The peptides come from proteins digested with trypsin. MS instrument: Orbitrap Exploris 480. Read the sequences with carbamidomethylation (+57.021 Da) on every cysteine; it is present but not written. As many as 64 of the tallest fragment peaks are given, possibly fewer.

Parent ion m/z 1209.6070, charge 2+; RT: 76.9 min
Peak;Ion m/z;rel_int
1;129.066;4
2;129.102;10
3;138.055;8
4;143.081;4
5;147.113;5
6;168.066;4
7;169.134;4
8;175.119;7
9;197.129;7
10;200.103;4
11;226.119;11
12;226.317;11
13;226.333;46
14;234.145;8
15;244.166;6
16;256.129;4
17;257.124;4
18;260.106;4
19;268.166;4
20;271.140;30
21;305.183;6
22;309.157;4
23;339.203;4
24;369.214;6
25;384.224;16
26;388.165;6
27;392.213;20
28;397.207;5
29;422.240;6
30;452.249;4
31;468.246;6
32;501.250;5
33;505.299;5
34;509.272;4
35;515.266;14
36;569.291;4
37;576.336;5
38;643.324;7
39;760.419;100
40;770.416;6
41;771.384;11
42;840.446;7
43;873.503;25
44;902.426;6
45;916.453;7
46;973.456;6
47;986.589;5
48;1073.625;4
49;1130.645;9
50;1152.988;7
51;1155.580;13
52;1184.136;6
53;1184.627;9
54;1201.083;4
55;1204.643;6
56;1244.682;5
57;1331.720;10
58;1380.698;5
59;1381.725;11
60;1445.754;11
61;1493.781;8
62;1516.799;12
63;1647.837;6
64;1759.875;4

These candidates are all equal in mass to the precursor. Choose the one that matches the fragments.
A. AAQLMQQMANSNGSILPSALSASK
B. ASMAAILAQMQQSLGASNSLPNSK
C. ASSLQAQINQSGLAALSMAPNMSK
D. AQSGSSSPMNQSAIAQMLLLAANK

Candidate A.

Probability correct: 99%
Marked peaks: 760.42 = y8; 271.14 = b3; 873.50 = y9; 392.21 = y4; 384.22 = b4; 515.27 = b5; 1516.80 = y16; 771.38 = b7; 1445.75 = y15; 129.10 = y1-H2O; 1331.72 = y14; 1130.65 = y12; 234.15 = y2; 643.32 = b6; 388.17 = internal MQQ; 1647.84 = y17; 305.18 = y3; 369.21 = internal LPSA; 902.43 = b8; 973.46 = b9; 505.30 = y5; 1244.68 = y13; 147.11 = y1; 501.25 = internal QLMQ; 986.59 = y10; 576.34 = y6; 1073.63 = y11; 260.11 = internal MQ; 143.08 = b2; 257.12 = internal QQ; 200.10 = internal AQ; 256.13 = internal PSA